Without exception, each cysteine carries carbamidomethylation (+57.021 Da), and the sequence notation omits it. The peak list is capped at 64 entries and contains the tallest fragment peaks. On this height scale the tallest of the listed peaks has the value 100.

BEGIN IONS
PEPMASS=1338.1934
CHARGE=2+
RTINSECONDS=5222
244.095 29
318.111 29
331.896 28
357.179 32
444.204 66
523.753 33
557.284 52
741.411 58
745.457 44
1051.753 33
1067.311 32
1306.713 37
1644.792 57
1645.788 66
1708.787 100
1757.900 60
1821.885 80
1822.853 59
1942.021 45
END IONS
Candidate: SLQDIIAILGM[Oxidation]DELSEADKLTVER
Posterior probability: 90%
Modifications: oxidation on M11
Chemical formula: C114H195N29O42S
Calculated mass: 2674.3735 Da
Matched intensity: 56%
Cleavages seen: 6 of 23
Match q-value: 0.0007
Protein match: ATP synthase subunit beta (ASPBRDRAFT_228390, A0A1L9UZR1)
Residues: 420-443
Ion assignments: 444.204 (b4+), 557.284 (b5+), 741.411 (b7+), 745.457 (y6+), 1644.792 (y15-CH4SO+), 1645.788 (y15-CH4SO+ M+1), 1708.787 (y15+), 1821.885 (y16+)

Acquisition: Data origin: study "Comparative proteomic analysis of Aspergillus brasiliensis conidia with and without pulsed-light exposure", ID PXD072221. The origin of the sample is Aspergillus brasiliensis CBS 101740. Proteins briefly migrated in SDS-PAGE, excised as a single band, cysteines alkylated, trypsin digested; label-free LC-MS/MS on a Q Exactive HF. Conditions of this sample: strain: CBS 101740; material: conidia; treatment: pulsed light; dose: 1.24 J/cm2. Digestion of the proteins employed trypsin. Data acquired on Q Exactive HF.